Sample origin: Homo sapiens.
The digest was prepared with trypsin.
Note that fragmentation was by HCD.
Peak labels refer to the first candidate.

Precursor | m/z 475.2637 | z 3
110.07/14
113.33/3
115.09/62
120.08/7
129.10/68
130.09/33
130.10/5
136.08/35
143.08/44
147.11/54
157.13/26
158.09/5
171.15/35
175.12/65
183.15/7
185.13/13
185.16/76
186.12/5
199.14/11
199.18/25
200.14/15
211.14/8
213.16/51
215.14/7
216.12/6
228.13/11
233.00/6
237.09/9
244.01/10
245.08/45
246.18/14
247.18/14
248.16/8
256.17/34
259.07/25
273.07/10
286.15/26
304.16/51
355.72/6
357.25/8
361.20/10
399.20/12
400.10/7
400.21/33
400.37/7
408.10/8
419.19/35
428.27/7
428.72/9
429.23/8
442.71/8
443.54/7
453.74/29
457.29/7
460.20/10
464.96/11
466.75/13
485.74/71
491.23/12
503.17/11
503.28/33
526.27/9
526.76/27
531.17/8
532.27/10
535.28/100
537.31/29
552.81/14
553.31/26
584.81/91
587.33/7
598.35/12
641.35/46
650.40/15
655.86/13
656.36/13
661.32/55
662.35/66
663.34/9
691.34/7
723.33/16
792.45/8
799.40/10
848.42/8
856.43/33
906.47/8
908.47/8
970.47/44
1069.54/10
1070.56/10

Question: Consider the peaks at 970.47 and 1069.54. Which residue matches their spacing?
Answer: gap=99.07; residue=valine (V); residue mass=99.07

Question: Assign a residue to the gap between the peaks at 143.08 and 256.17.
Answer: The difference is 113.09, which corresponds to leucine or isoleucine (L/I), residue mass 113.08.

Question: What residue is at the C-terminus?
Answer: The residue is lysine (K).

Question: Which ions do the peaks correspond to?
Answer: 110.07 = imm(H) | 115.09 = a(2) | 129.10 = y(1)-H2O | 130.09 = y(1)-NH3 | 143.08 = b(2) | 147.11 = y(1) | 256.17 = b(3) | 357.25 = y(3) | 400.21 = y(7)++ | 428.72 = y(8)++ | 453.74 = y(9)-CH4SO++ | 485.74 = y(9)++ | 503.28 = y(10)-CH4SO++ | 526.27 = y(10)-H2O++ | 526.76 = y(10)-NH3++ | 535.28 = y(10)++ | 552.81 = y(11)-CH4SO++ | 584.81 = y(11)++ | 587.33 = y(5)-H2O | 598.35 = y(6)-CH4SO | 641.35 = y(12)++ | 662.35 = y(6) | 856.43 = y(8) | 906.47 = y(9)-CH4SO | 970.47 = y(9) | 1069.54 = y(10)

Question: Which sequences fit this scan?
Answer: AAIVVNGHGM(+15.99)TPLK
Probability: 99%

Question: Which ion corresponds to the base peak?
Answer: The signal at m/z 535.28 is annotated y(10)++: the last 10 residues (VNGHGMTPLK), charge 2+.

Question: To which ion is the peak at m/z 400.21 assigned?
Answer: Peak at m/z 400.21, assigned y(7)++: the last 7 residues (HGMTPLK), charge 2+.

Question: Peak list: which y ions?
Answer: y1, y3, y6, y7, y8, y9, y10, y11 and y12.

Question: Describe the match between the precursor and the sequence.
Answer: With a calculated m/z of 475.2624, the error comes to +2.8 ppm.